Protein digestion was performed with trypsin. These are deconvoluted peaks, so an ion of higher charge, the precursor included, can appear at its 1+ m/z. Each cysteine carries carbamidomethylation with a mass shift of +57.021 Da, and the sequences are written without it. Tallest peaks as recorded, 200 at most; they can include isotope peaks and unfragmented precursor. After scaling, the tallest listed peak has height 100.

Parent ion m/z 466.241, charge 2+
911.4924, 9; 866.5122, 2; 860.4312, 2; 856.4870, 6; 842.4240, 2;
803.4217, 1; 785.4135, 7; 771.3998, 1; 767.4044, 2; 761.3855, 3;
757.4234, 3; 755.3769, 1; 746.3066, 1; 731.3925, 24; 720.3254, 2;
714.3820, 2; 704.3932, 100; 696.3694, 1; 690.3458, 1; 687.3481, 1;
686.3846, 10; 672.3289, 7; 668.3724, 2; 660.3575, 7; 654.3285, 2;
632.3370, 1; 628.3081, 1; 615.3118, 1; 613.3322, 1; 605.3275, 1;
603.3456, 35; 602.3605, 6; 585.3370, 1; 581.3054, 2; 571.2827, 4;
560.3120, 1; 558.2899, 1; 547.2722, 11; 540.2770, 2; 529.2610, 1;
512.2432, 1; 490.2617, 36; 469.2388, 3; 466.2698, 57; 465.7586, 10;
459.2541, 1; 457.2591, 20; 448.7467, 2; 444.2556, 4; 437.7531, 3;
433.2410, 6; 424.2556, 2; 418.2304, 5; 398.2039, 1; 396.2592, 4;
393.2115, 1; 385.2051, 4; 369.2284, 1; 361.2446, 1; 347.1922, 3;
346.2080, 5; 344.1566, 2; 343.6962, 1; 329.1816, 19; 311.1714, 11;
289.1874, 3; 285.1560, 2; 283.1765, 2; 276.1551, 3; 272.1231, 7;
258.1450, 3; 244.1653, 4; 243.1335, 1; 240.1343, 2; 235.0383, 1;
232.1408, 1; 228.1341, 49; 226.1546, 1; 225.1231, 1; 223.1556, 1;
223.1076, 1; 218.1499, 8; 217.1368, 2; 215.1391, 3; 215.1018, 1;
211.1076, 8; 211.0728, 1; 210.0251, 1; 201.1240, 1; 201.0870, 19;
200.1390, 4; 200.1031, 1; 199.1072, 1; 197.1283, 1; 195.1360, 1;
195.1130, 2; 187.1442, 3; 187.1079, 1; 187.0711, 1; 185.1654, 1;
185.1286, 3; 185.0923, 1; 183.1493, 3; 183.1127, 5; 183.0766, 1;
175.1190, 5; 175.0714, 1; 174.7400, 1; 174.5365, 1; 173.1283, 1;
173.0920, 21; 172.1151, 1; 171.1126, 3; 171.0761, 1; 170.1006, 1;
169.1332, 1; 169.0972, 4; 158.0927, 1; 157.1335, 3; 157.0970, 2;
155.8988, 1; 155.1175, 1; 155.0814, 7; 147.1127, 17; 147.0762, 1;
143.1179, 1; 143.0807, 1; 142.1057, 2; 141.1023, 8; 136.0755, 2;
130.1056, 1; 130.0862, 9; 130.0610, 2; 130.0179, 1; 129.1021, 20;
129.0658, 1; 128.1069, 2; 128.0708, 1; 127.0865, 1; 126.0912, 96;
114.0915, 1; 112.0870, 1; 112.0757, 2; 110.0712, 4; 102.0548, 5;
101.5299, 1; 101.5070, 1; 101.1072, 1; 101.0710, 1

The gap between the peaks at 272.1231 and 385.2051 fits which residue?
Spacing 113.0820 -> leucine or isoleucine (L/I), residue mass 113.0841.

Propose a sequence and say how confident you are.
AEAIEAAEK
Match probability: 99%

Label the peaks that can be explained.
101.1072 imm(K), 102.0548 imm(E), 129.1021 y1-H2O, 130.0862 y1-NH3, 147.1127 y1, 173.0920 a2, 183.0766 b2-H2O, 201.0870 b2, 258.1450 y2-H2O, 272.1231 b3, 276.1551 y2, 329.1816 y3-H2O, 347.1922 y3, 385.2051 b4, 418.2304 y4, 529.2610 y5-H2O, 547.2722 y5, 660.3575 y6, 731.3925 y7, 842.4240 y8-H2O, 860.4312 y8